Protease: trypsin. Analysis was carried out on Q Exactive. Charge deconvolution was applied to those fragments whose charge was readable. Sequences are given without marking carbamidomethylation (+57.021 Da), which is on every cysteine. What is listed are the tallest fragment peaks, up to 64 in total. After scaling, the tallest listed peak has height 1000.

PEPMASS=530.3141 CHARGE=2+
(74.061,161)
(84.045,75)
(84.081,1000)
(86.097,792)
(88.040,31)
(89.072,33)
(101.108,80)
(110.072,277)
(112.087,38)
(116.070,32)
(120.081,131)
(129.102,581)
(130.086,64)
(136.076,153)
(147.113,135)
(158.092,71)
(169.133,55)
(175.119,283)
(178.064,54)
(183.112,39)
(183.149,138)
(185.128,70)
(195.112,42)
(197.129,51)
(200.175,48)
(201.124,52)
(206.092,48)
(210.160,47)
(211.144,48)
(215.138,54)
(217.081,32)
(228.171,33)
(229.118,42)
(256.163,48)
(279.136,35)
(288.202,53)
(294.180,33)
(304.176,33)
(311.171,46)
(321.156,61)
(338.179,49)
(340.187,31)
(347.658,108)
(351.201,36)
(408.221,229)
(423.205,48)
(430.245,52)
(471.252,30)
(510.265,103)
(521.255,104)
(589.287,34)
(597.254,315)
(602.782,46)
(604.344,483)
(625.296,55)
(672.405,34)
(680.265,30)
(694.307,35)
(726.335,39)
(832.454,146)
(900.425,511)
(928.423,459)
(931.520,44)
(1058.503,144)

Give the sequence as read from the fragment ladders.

With a charge of 2+, the precursor at m/z 530.3141 amounts to 1058.614 Da as a neutral molecule.

y ladder as read from the C-terminus, with water plus a proton (19.018) as the base:
y1 147.113: +128.095 = K
y2 294.180: +147.067 = F
y3 351.201: +57.021 = G
y4 408.221: +57.020 = G
y6 604.344: +196.123 = maybe P + V; order not shown
y8 832.454: +228.110 = maybe D + L/I, or E + V, or M + P; order not shown
y9 931.520: +99.066 = V
Whole peptide (MH+) minus the last y ion: 128.10 = K

These steps get as far as KV<gap 228.110><gap 196.123>GGFK, leaving the gaps open.

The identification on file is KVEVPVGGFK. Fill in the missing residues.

- EV: calculated 228.111, observed 228.110
- PV: calculated 196.121, observed 196.123
The whole peptide comes to 1058.612 Da, against 1058.614 measured.

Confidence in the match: 99%
Matched peaks: {"immonium E-H2O": 84.045, "immonium K-NH3": 84.081, "a1": 101.108, "immonium F": 120.081, "y1-H2O": 129.102, "y1-NH3": 130.086, "y1": 147.113, "a2": 200.175, "b2-H2O": 210.160, "b2-NH3": 211.144, "b2": 228.171, "y2": 294.180, "b3-NH3": 340.187, "y3": 351.201, "y4": 408.221, "y6": 604.344, "y8": 832.454, "y9": 931.520}